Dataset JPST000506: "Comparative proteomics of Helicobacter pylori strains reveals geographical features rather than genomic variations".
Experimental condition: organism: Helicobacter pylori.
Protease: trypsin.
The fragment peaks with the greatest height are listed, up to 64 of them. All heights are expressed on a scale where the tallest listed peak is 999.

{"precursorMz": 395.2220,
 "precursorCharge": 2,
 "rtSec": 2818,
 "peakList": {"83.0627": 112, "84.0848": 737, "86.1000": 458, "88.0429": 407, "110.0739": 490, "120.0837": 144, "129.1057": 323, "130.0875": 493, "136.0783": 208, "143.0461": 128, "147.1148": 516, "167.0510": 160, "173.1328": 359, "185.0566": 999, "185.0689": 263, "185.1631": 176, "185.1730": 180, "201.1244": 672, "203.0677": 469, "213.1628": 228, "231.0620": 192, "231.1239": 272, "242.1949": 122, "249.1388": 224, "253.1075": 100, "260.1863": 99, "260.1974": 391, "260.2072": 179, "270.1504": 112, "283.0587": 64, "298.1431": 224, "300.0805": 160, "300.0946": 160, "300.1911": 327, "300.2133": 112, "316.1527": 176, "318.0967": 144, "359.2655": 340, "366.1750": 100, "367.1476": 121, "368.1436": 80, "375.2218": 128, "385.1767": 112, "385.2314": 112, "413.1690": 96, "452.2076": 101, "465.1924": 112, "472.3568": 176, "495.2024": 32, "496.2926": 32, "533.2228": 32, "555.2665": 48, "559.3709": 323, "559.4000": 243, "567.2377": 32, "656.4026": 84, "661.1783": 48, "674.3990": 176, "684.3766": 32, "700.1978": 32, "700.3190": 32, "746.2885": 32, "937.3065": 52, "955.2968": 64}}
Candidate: DDSLVIK
Posterior probability: 99%
Mods: none
Formula: C34H60N8O13
Calculated mass: 788.4280 Da
From protein: Beta sliding clamp (dnaN, Q9ZLX4)
Position in protein: 93-99
Species: Helicobacter pylori
Observed mass: 788.429 Da
Residues whose order the peaks leave open: none
Fragment matches: y_1 at 147.1148, y_2 at 260.1974, y_3 at 359.2655, y_4 at 472.3568, y_5 at 559.3709, y_6 at 674.3990, b_2 at 231.0620, b_3 at 318.0967, y_1-17 at 130.0875, y_6-18 at 656.4026, b_3-18 at 300.0805, b_4-18 at 413.1690, a_2 at 203.0677, int(DSL-18) at 298.1431, int(SLV) at 300.1911, int(DSL) at 316.1527